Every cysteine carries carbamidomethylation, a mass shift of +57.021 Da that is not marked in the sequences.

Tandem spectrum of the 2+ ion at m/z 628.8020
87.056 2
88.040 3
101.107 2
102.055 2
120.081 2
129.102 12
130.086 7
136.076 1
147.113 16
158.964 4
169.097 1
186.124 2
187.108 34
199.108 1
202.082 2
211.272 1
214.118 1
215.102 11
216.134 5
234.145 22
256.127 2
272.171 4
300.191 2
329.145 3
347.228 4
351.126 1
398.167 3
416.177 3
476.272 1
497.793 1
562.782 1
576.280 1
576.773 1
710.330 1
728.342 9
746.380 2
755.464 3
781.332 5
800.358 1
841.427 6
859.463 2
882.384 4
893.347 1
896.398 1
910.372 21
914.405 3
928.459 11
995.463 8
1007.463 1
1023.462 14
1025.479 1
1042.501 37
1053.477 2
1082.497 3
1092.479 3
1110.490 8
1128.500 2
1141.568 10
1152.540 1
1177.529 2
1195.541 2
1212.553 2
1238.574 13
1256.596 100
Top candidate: DVNSITEEISK + a sodium ion in place of a proton (+21.982 Da) (site open) (90%)
Source protein: Putative membrane protein (NCAV_0243, A0A2K5AP76)
Species: Candidatus Nitrosocaldus
Precursor neutral mass: 1255.589 Da
Peak labels: parent at 1256.596, y9 at 1042.501, a2 at 187.108, y2 at 234.145, b8 at 910.372, y1 at 147.113, b9 at 1023.462, y1-H2O at 129.102, b2 at 215.102, y8 at 928.459, y10 at 1141.568, y6 at 728.342, a9 at 995.463, b10 at 1110.490, y1-NH3 at 130.086, y7 at 841.427, b7 at 781.332, y2-H2O at 216.134, y3 at 347.228, a8 at 882.384, b3 at 329.145, b10-H2O at 1092.479, b4-H2O at 398.167, a10 at 1082.497, a1 at 88.040, b4 at 416.177, imm(N) at 87.056, int VN-CO at 186.124, imm(E) at 102.055, int NS at 202.082, imm(K) at 101.107, y4 at 476.272, int VN at 214.118, y9-NH3 at 1025.479, b8-NH3 at 893.347, y6-H2O at 710.330

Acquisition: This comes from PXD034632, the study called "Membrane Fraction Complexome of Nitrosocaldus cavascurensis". Species sampled: Candidatus Nitrosocaldus cavascurensis. Recorded for this sample: material: cell membrane fraction; medium: freshwater medium with 1 mM ammonium chloride and 1 mM pyruvate; setting: bioreactor batch culture at 68 °C, pH 7.0; extract: n-dodecyl-beta-D-maltoside solubilized membrane proteins, blue-native PAGE gel bands. The proteins were cleaved with trypsin. Run on Q Exactive HF. Charge deconvolution was applied to those fragments whose charge was readable.